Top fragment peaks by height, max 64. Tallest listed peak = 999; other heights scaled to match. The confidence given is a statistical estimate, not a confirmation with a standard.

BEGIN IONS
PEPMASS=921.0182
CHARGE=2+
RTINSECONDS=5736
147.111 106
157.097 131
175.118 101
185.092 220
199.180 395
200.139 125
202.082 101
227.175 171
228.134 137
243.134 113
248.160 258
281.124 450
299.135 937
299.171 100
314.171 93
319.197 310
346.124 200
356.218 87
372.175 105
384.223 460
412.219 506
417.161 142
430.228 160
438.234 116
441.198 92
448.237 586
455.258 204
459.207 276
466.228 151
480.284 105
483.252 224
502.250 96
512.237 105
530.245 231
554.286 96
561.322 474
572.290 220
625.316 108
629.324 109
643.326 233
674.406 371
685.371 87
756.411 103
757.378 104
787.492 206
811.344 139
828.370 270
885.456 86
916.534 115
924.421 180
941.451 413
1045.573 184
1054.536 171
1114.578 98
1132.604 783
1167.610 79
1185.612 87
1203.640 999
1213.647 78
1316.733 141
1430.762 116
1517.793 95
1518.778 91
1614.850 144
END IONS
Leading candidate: ILPSNLASEEIIIEATK
Reliability: secure
Competing matches: none found
Elemental formula: C82H141N19O28; Mass error: +1.4 ppm; Matched intensity: 70%; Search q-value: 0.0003; Specificity: one end was not made by the enzyme; Order not fixed by the main ion series: none
Peak assignments: 147.111 -> y1 +K, 248.160 -> y2 +T, 319.197 -> y3 +A, 448.237 -> y4 +E, 561.322 -> y5 +I, 674.406 -> y6 +I, 787.492 -> y7 +I, 916.534 -> y8 +E, 1045.573 -> y9 +E, 1132.604 -> y10 +S, 1203.640 -> y11 +A, 1316.733 -> y12 +L, 1430.762 -> y13 +N, 1517.793 -> y14 +S, 1614.850 -> y15 +P, 227.175 -> b2 +IL, 1054.536 -> b10, 1167.610 -> b11 +I, 430.228 -> y4-H2O, 199.180 -> a2, 157.097 -> int(PS-CO), 185.092 -> int(PS), 200.139 -> int(NL-CO), 202.082 -> int(SN), 228.134 -> int(NL), 243.134 -> int(EI), 281.124 -> int(PSN-H2O), 299.135 -> int(PSN), 299.171 -> int(NLA), 314.171 -> int(IEA), 346.124 -> int(SEE), 356.218 -> int(EII), 372.175 -> int(EEI), 412.219 -> int(LPSN), 417.161 -> int(ASEE), 459.207 -> int(SEEI), 483.252 -> int(PSNLA)

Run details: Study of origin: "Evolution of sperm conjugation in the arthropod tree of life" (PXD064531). Sample conditions: organism: Cuerna striata; material: spermatostyles (pooled from several males); extract: SDS-PAGE gel slice, in-gel tryptic digest; fraction: gel slice 2. Digestion enzyme: trypsin. Data acquired on Orbitrap Fusion Lumos.